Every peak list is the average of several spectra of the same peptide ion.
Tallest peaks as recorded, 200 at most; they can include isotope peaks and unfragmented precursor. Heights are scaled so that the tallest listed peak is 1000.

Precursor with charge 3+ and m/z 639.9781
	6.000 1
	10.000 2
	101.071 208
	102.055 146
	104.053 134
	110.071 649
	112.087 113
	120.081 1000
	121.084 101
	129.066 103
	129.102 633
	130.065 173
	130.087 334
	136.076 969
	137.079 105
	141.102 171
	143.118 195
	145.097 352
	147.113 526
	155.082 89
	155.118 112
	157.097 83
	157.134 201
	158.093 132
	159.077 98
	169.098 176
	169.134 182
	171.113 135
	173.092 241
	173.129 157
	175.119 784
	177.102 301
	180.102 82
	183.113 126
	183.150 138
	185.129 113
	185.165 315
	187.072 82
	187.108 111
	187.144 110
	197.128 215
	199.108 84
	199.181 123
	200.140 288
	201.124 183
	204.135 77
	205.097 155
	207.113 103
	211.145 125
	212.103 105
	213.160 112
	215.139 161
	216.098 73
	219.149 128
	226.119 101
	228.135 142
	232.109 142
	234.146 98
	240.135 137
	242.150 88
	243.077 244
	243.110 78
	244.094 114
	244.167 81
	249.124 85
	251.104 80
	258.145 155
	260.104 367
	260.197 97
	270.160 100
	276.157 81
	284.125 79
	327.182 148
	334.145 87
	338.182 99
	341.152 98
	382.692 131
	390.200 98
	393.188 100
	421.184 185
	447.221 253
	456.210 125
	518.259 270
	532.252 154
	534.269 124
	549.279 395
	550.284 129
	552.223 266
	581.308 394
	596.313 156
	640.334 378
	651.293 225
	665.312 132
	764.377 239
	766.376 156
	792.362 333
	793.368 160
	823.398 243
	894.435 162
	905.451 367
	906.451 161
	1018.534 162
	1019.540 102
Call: IPADHMVLM[Oxidation]AGFTAGNEK (prob. 99%)
Modified residues: oxidation on M9
Calculated monoisotopic mass: 1916.9125 Da
Protein's organism: Escherichia coli
What each peak is: y1 (147.113); y2 (276.157); y3 (390.200); y4 (447.221); y5 (518.259); y7 (766.376); y8 (823.398); y9 (894.435); b2 (211.145); b5 (534.269); b6 (665.312); b7 (764.377); b7^2 (382.692); y1-H2O (129.102); y1-NH3 (130.087); y2-H2O (258.145); a2 (183.150); internal AGN (243.110); internal PAD (284.125); internal PADH (421.184); internal PADHM (552.223); internal PADHMV (651.293); E immonium (102.055); M immonium (104.053); H immonium (110.071); F immonium (120.081); F immonium M+1 (121.084)

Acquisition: The sample under study is from Escherichia coli. Spectra were acquired by HCD fragmentation.